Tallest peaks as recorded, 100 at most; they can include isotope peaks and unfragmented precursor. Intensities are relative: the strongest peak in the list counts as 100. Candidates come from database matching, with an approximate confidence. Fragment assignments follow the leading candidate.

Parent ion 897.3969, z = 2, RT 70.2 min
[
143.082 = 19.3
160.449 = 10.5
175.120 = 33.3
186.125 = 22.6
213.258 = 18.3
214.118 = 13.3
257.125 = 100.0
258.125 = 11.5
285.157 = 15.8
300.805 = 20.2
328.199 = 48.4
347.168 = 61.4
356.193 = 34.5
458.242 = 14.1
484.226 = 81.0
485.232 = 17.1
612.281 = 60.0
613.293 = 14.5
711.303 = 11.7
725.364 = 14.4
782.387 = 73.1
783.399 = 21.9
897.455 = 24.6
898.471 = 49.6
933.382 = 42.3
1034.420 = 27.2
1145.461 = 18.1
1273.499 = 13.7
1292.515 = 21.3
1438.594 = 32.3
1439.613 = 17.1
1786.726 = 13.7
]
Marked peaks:
175.120,y1
347.168,y3
484.226,y4
612.281,y5
725.364,y6
782.387,y7
933.382,y8
1034.420,y9
1438.594,y12
143.082,b2
257.125,b3
356.193,b4
1145.461,y10-NH3
1273.499,y11-H2O
711.303,y12-NH3 2+
328.199,a4
186.125,int. NV-CO
214.118,int. NV
285.157,int. ANV
258.125,b3 iso1
485.232,y4 iso1
Peptide call: AANVFEQTC(+47.98)GLQHGDR
P(correct): 0.90
Other possibilities: none
PTMs: trioxidation on C9
Error: -0.3 ppm
Backbone bonds with an ion: 11 of 15
Precursor neutral mass: 1792.779 Da

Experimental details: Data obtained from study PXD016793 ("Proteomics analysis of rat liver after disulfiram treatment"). The sample was obtained from Rattus norvegicus. Experimental condition: strain: Sprague-Dawley; material: liver; treatment: disulfiram; dose: 100 mg/kg body weight; medium: standard diet; time: 12 weeks. Proteolytic enzyme: trypsin. How were the spectra acquired? On Q Exactive, using HCD.